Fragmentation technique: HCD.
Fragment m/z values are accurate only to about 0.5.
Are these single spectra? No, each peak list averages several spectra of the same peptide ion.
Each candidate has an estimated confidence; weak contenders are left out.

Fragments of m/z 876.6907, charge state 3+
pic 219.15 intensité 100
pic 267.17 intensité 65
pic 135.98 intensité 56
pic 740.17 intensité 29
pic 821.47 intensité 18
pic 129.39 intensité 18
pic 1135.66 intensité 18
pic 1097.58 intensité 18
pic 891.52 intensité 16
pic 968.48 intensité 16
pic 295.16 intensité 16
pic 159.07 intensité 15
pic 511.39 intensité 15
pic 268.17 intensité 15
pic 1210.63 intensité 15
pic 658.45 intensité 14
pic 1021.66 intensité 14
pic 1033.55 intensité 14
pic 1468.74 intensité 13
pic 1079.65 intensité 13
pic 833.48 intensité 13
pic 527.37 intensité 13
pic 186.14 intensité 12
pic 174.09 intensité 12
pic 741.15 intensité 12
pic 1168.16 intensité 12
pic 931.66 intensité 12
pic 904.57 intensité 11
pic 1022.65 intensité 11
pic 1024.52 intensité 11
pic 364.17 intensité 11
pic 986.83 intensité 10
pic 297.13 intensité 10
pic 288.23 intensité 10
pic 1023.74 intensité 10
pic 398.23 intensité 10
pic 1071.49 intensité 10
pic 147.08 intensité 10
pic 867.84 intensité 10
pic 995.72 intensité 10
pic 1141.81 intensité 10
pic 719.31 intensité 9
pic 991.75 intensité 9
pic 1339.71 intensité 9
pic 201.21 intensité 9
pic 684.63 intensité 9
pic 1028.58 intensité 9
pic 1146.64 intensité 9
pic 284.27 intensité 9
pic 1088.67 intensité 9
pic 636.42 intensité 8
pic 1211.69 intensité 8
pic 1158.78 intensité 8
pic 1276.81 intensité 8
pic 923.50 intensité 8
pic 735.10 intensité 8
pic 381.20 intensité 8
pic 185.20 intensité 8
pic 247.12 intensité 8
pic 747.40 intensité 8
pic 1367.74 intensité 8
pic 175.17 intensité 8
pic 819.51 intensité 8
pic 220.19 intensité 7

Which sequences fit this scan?
YMSAEGQYTEEELEM(ox)YMENHK (98%)

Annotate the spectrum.
147.08 [y1], 284.27 [y2], 398.23 [y3], 527.37 [y4], 658.45 [y5], 821.47 [y6], 968.48 [y7], 1097.58 [y8], 1210.63 [y9], 1339.71 [y10], 1468.74 [y11], 735.10 [y11^2], 931.66 [y14^2], 995.72 [y15^2], 1088.67 [y17^2], 295.16 [b2], 904.57 [b15^2], 381.20 [y3-NH3], 364.17 [b3-H2O], 636.42 [b11-H2O^2], 267.17 [a2], 1079.65 [y17-H2O^2 or y8-H2O], 135.98 [immonium Y], 1211.69 [y9 isotope]

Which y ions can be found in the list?
y1, y2, y3, y4, y5, y6, y7, y8, y9, y10, y11, y14, y15 and y17.

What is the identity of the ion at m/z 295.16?
m/z 295.16 is assigned as b2, that is, the first 2 residues (YM), charge 1+.

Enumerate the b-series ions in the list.
b2 and b15.